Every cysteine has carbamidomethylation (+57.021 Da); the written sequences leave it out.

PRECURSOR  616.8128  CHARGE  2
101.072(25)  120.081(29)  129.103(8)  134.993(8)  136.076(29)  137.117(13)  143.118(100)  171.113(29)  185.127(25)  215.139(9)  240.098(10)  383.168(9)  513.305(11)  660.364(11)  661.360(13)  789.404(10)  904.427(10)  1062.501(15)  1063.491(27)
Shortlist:
1) GIGTDEFTLNR[+10.0083] 99%
Precursor mass error: +3.1 ppm
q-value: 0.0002
From protein: Annexin A3 (ANXA3, P12429)
Observed mass: 1231.611 Da
Fragment annotation:
101.072(25)[n/a]  120.081(29)[imm. F]  129.103(8)[n/a]  134.993(8)[n/a]  136.076(29)[n/a]  137.117(13)[n/a]  143.118(100)[a2]  171.113(29)[b2]  185.127(25)[y1]  215.139(9)[int. TL]  240.098(10)[n/a]  383.168(9)[n/a]  513.305(11)[y4]  660.364(11)[y5]  661.360(13)[n/a]  789.404(10)[y6]  904.427(10)[y7]  1062.501(15)[y9]  1063.491(27)[n/a]

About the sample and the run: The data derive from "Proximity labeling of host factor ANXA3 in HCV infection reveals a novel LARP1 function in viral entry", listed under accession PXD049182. Conditions of this sample: organism: Homo sapiens; hepatitis C virus; strain: Huh7.5; material: cell lysate streptavidin pull-down; extract: biotinylated proteins, streptavidin enrichment, in-gel trypsin digest. Enzyme: trypsin. Instrument and fragmentation method: Q Exactive, HCD.